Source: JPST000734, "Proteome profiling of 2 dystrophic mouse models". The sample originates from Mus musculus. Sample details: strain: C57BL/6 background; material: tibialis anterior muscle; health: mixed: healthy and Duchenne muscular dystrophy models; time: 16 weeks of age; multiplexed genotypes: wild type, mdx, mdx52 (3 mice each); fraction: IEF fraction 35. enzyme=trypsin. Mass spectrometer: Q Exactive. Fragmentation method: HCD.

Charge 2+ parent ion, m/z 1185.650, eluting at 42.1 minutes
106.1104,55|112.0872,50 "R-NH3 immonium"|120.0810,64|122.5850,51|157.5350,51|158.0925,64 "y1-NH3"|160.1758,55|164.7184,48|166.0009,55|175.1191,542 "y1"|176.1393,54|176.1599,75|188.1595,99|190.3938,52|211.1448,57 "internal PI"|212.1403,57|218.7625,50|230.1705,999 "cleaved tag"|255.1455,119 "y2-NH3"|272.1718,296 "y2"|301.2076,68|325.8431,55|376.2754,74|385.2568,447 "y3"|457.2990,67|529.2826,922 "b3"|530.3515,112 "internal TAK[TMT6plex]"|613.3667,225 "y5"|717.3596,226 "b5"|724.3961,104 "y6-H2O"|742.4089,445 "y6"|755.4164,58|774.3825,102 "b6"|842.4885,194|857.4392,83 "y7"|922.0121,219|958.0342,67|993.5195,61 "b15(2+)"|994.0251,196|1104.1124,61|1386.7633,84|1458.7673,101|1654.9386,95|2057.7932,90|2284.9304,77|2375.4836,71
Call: [TMT6plex]-PSDSTGPITAK[TMT6plex]DEVELPR, probability 99%
Modified residues: a TMT 6/10/11-plex tag on the N-terminus and a TMT 6/10/11-plex tag on K11; Chemical formula: C97[13C]8H174N24[15N]2O35; Bonds covered: 9 of 17; From protein: Titin (Ttn, A2ASS6); Residues: 25396-25413; Protein's organism: Mus musculus; Stretches of unproven order: P1-D3, S4-T5, P7-K11, V14-E15